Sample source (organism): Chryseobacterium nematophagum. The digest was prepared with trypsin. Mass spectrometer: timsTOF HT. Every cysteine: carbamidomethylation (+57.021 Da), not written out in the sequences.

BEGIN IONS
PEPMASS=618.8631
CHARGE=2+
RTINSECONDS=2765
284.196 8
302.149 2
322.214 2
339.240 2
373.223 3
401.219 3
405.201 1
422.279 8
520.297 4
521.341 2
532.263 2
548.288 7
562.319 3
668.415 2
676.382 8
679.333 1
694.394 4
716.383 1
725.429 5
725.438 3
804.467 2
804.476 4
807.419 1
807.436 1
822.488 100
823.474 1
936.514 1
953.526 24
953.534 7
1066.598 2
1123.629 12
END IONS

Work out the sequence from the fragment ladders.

Converting the precursor at m/z 618.8631 (2+) to neutral mass gives 1235.712 Da.

y series | from C-terminus | start H2O + H+ (19.018):
y? 422.279: +403.261 = residues left unassigned
y? 521.341: +99.062 = V
y? 668.415: +147.074 = F
y? 725.438: +57.023 = G
y? 822.488: +97.050 = P
y? 953.526: +131.038 = M
y? 1066.598: +113.072 = L/I
y? 1123.629: +57.031 = G
What is left from the last y ion to MH+: 113.09 = L/I

b series, N-terminal residue first, counted from a proton (1.007):
b? 284.196: +283.189 = residues left unassigned
b? 716.383: +432.187 = residues left unassigned

Reading, N- to C-terminus: LGLMPGFV<403.261> (unresolved stretches are given as masses). L stands for leucine or isoleucine, which have the same mass.

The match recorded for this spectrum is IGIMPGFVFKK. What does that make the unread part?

FKK accounts for the 403.261 gap (calc. 403.258).
Peptide mass: 1235.710 Da (calculated).

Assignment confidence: 99%
Interpreted peaks:
- 284.20: b3
- 302.15: PGF internal
- 401.22: PGFV internal
- 422.28: y3
- 521.34: y4
- 548.29: PGFVF internal
- 562.32: y10++
- 668.42: y5
- 676.38: PGFVFK internal
- 716.38: b7
- 725.44: y6
- 822.49: y7
- 936.51: y8-NH3
- 953.53: y8
- 1066.60: y9
- 1123.63: y10